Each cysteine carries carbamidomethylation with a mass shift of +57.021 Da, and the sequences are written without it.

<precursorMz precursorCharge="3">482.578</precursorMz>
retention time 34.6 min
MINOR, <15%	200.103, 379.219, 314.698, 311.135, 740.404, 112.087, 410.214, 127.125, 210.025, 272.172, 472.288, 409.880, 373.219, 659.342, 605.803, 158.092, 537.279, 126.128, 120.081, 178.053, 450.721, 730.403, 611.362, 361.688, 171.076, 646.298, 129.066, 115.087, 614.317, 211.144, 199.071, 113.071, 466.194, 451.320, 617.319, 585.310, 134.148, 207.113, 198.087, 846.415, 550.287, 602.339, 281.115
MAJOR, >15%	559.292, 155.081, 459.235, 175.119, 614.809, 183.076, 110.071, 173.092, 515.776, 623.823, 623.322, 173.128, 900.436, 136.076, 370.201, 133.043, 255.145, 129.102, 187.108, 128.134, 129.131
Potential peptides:
- EAQSICERVTPR - 99%
Modifications: only the fixed ones
Formula: C58H100N20O21S
Backbone bonds with an ion: 10 of 11
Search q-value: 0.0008
Order not shown by the fragments: E1-A2
Annotated peaks: 559.292 is y9 2+; 459.235 is y7 2+; 175.119 is y1; 614.809 is y10-NH3 2+; 183.076 is b2-H2O; 173.092 is a2; 515.776 is y8 2+; 623.823 is y10 2+ iso1; 623.322 is y10 2+; 900.436 is y7-NH3; 133.043 is imm. C(cam); 255.145 is y2-NH3; 200.103 is int. AQ; 379.219 is y6 2+; 314.698 is y5 2+; 311.135 is b3-H2O; 740.404 is y6-NH3; 112.087 is imm. R-NH3; 272.172 is y2; 472.288 is y4; 373.219 is y3; 158.092 is y1-NH3; 450.721 is y7-NH3 2+; 611.362 is y5-NH3; 614.317 is y10-H2O 2+; 550.287 is y9-H2O 2+

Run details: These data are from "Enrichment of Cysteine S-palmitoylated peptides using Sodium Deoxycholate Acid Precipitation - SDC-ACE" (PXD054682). Species listed for the study: Acyrthosiphon pisum and Mus musculus. The sample: material: tissue membrane protein fraction (pooled TMT mix of six tissues); tmt channels: kidney, heart, brain, liver, brown adipose tissue, white adipose tissue (2 replicates each), tissue mixture; extract: SDC-ACE enriched de-palmitoylated peptides; method: TMTpro labelling, high pH RP fractionation, Orbitrap Exploris 480, HCD; fraction: high pH fraction 03. The digesting enzyme was trypsin. Method used for fragmentation: HCD.